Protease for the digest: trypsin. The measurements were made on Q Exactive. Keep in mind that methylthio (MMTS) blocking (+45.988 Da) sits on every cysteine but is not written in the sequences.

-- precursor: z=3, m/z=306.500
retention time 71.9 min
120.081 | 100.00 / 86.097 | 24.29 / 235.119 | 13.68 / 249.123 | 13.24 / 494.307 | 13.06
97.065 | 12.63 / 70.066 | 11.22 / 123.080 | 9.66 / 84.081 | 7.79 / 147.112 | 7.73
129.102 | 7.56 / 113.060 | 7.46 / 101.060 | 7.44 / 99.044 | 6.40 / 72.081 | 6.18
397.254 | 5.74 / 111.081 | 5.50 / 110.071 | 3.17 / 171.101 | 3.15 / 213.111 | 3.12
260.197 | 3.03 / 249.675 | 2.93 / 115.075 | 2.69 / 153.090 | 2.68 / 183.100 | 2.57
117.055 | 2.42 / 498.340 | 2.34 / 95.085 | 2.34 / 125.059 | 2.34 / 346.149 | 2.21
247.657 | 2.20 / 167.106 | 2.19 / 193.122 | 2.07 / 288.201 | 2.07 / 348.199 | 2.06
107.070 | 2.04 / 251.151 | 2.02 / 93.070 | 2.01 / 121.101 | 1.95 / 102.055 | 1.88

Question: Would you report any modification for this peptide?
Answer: Negative.

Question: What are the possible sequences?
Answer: FFEPHLK (fairly confident)

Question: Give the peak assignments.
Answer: y1+ at 147.112 | y2+ at 260.197 | y3+ at 397.254 | y4+ at 494.307 | y4++ at 247.657 | y1-H2O+ at 129.102 | int. PH at 235.119 | int. HL at 251.151 | int. PHL at 348.199 | immonium P at 70.066 | immonium K-NH3 at 84.081 | immonium L/I at 86.097 | immonium E at 102.055 | immonium H at 110.071 | immonium F at 120.081

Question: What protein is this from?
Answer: FKBP12-associated protein 1 (FAP1, P53971), residues 874 to 880.

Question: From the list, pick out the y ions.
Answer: y1, y2, y3 and y4.

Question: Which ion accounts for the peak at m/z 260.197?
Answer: The signal at m/z 260.197 is annotated y2+: the last 2 residues (LK), charge 1+.